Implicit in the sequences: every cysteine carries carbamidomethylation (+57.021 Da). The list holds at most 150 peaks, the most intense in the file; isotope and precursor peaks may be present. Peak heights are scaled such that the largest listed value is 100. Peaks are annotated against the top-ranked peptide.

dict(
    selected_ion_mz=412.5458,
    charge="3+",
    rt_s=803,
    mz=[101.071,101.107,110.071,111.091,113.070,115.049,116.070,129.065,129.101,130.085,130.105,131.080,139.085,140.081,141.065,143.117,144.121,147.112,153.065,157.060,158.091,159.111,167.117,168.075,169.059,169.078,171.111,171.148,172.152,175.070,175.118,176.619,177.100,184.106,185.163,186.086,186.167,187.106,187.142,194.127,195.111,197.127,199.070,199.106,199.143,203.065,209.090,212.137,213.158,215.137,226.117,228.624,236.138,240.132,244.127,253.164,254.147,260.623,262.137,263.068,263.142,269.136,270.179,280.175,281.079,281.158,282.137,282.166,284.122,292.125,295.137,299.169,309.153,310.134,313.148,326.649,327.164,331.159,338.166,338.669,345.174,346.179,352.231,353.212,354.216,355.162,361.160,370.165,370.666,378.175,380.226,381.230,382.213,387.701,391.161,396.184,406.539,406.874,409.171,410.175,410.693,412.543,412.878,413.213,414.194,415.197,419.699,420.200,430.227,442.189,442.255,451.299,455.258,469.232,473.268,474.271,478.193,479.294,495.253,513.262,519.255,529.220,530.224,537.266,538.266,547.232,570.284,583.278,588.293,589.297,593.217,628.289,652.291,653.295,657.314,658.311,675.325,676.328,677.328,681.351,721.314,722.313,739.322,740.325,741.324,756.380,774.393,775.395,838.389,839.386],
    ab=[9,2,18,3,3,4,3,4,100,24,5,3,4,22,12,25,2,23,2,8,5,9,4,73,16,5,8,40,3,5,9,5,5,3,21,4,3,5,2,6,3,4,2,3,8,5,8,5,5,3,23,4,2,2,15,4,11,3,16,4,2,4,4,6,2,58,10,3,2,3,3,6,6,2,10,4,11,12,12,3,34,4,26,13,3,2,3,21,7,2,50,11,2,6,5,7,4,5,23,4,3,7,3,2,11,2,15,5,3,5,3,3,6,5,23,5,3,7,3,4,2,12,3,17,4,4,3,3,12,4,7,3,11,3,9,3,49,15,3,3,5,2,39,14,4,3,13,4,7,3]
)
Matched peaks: 147.112 [y1+], 262.137 [y2+], 409.171 [y3+], 537.266 [y4+], 269.136 [y4++], 652.291 [y5+], 326.649 [y5++], 739.322 [y6+], 370.165 [y6++], 838.389 [y7+], 419.699 [y7++], 469.232 [y8++], 186.086 [b2+], 299.169 [b3+], 129.101 [y1-H2O+], 130.085 [y1-NH3+], 244.127 [y2-H2O+], 345.174 [y3-CH4SO+], 391.161 [y3-H2O+], 473.268 [y4-CH4SO+], 519.255 [y4-H2O+], 260.623 [y4-NH3++], 588.293 [y5-CH4SO+], 675.325 [y6-CH4SO+], 721.314 [y6-H2O+], 338.166 [y6-CH4SO++], 361.160 [y6-H2O++], 774.393 [y7-CH4SO+], 387.701 [y7-CH4SO++], 410.693 [y7-H2O++], 168.075 [b2-H2O+], 169.059 [b2-NH3+], 281.158 [b3-H2O+], 380.226 [b4-H2O+], 479.294 [b5-H2O+], 681.351 [b7-H2O+], 101.071 [a1+], 158.091 [a2+], 406.539 [precursor-H2O+++], 412.543 [precursor+++], 270.179 [GLV internal], 313.148 [SDK-H2O internal], 331.159 [SDK internal], 430.227 [VSDK internal], 478.193 [SDKM(ox) internal], 101.107 [K immonium], 130.105 [y1-H2O+ M+1], 169.078 [b2-H2O+ M+1], 263.142 [y2+ M+1], 338.669 [y6-CH4SO++ M+1], 346.179 [y3-CH4SO+ M+1], 370.666 [y6++ M+1], 381.230 [b4-H2O+ M+1], 406.874 [precursor-H2O+++ M+1], 410.175 [y3+ M+1], 412.878 [precursor+++ M+1], 413.213 [precursor+++ M+2], 420.200 [y7++ M+1], 474.271 [y4-CH4SO+ M+1], 538.266 [y4+ M+1], 589.297 [y5-CH4SO+ M+1], 653.295 [y5+ M+1], 676.328 [y6-CH4SO+ M+1], 677.328 [y6-CH4SO+ M+2], 722.313 [y6-H2O+ M+1], 740.325 [y6+ M+1], 741.324 [y6+ M+2], 775.395 [y7-CH4SO+ M+1], 839.386 [y7+ M+1]
Best hit: QGLVVSDKM(ox)DK
Estimated probability: 0.99
Next best: none close
Formula: C51H90N14O19S | Backbone bonds with an ion: 9 of 10 | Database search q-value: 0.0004 | From protein: Small ribosomal subunit protein uS17 (rpsQ, Q9L0D1) | Residues whose order the peaks leave open: Q1-G2

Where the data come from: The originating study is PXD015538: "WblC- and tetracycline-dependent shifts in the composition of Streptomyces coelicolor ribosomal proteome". This sample is of Streptomyces coelicolor A3(2) origin. The study tests whether the antibiotic-responsive transcription factor WblC (WhiB7) changes the protein composition of ribosomes during tetracycline stress in Streptomyces coelicolor. 70S ribosome fractions from untreated wild type, tetracycline-treated wild type and tetracycline-treated ΔwblC cells were compared by label-free quantitative proteomics. Conditions of this sample: strain: A3(2); material: 70S ribosome fraction; genotype: wblC deletion mutant; treatment: tetracycline; dose: 0.25 µg/ml; time: 2 h. Proteins were subjected to digestion with trypsin. The peptide ions were fragmented by HCD; the mass spectrometer was Q Exactive.